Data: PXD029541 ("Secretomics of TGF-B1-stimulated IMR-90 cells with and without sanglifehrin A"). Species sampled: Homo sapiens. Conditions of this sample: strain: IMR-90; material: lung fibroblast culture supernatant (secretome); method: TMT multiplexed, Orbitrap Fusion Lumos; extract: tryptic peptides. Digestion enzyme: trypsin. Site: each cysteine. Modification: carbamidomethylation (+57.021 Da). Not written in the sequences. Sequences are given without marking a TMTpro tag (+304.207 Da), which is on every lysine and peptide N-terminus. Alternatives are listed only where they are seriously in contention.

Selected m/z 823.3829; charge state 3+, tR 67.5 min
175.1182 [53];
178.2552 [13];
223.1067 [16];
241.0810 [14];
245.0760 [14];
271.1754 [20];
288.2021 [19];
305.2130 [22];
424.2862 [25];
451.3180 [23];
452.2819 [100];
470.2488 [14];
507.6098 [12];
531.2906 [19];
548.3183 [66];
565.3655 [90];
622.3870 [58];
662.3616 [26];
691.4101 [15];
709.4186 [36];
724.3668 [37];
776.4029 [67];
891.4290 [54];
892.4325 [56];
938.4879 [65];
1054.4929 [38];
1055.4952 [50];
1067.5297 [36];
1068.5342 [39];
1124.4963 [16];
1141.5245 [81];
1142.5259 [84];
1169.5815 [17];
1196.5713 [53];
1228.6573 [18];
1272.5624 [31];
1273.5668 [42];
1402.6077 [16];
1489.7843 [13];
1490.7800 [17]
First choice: FLGSNDEEMSYDNNPYIR, 99%
PTMs: only the fixed ones
Chemical formula: C101[13C]7H159N25[15N]2O37S
Monoisotopic mass: 2467.1286 Da
Explained intensity: 86%
Backbone bonds with an ion: 15 of 17
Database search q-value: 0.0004
Protein: Collagen alpha-1(V) chain (COL5A1, P20908)
Residues: 1766-1783
Protein's organism: Homo sapiens
Measured neutral mass: 2467.127 Da
Stretches of unproven order: N5-D6, P15-Y16
Fragment ions:
| m/z | ion |
|---|---|
| 175.1182 | y1 |
| 245.0760 | internal DE |
| 271.1754 | y2-17 |
| 288.2021 | y2 |
| 305.2130 | whole tag |
| 424.2862 | a1 |
| 452.2819 | b1 |
| 531.2906 | y4-17 |
| 548.3183 | y4 |
| 565.3655 | b2 |
| 622.3870 | b3 |
| 662.3616 | y5 |
| 691.4101 | b4-18 |
| 709.4186 | b4 |
| 776.4029 | y6 |
| 891.4290 | y7 |
| 892.4325 | y7 M+1 |
| 938.4879 | b6 |
| 1054.4929 | y8 |
| 1055.4952 | y8 M+1 |
| 1067.5297 | b7 |
| 1068.5342 | b7 M+1 |
| 1124.4963 | y9-17 |
| 1141.5245 | y9 |
| 1142.5259 | y9 M+1 |
| 1196.5713 | b8 |
| 1272.5624 | y10 |
| 1273.5668 | y10 M+1 |